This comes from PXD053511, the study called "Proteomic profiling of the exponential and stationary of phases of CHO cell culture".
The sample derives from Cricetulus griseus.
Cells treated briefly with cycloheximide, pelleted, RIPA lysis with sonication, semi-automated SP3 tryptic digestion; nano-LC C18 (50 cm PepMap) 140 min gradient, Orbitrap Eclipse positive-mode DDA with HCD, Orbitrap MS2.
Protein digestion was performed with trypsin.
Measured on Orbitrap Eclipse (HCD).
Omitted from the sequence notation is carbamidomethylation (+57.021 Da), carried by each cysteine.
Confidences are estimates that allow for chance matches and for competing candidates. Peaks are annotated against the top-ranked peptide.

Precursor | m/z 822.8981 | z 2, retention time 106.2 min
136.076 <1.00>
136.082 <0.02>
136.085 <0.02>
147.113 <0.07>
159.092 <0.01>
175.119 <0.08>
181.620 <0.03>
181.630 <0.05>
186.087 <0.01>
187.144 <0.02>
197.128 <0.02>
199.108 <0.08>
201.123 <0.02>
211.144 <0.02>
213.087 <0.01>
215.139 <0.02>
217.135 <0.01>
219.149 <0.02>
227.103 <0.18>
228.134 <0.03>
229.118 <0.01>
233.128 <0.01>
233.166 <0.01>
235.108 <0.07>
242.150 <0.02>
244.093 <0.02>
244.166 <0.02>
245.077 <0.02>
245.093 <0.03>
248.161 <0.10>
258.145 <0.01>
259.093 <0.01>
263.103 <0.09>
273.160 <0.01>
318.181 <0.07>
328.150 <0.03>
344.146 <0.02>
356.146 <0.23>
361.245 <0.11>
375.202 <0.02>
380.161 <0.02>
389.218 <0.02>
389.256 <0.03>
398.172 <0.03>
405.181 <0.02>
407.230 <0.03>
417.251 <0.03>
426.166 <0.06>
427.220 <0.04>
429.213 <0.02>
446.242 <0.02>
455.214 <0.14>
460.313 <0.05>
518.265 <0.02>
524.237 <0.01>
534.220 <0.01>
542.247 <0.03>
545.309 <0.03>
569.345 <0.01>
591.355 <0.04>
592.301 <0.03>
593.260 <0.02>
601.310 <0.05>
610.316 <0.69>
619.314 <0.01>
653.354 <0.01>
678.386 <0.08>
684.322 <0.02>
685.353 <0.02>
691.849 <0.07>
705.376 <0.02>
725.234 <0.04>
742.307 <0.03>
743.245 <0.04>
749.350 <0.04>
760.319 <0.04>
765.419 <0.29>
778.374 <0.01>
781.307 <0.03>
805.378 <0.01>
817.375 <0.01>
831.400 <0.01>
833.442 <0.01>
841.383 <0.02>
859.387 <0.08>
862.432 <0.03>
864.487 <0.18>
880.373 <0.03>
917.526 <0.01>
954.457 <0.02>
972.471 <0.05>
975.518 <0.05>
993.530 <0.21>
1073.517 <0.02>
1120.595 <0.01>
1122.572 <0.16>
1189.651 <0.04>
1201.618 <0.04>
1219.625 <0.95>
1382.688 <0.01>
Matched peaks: y1 (147.113), y2 (248.161), y3 (361.245), y4 (460.313), y5 (591.355), y6 (678.386), y7 (765.419), y8 (864.487), y9 (993.530), y10 (1122.572), y11 (1219.625), y11++ (610.316), y12 (1382.688), y12++ (691.849), b2 (263.103), b3 (426.166), b6 (781.307), b7 (880.373), y9-H2O (975.518), y11-H2O (1201.618), y11-H2O++ (601.310), b2-H2O (245.093), a2 (235.108), a3 (398.172), int LT-CO (187.144), int LT-H2O (197.128), int PE-CO (199.108), int EV-CO (201.123), int LT (215.139), int PE (227.103), int EV (229.118), int EE (259.093), int PEE (356.146), int VSSM (405.181), int PEEV (455.214), int PEEVS (542.247), imm. Y (136.076)
Best match: S[+27.9949]FYPEEVSSMVLTK
ID confidence: 0.45
Other candidates: [+27.9949]-SFYPEEVSSMVLTK 0.45
The peaks do not settle the modification site.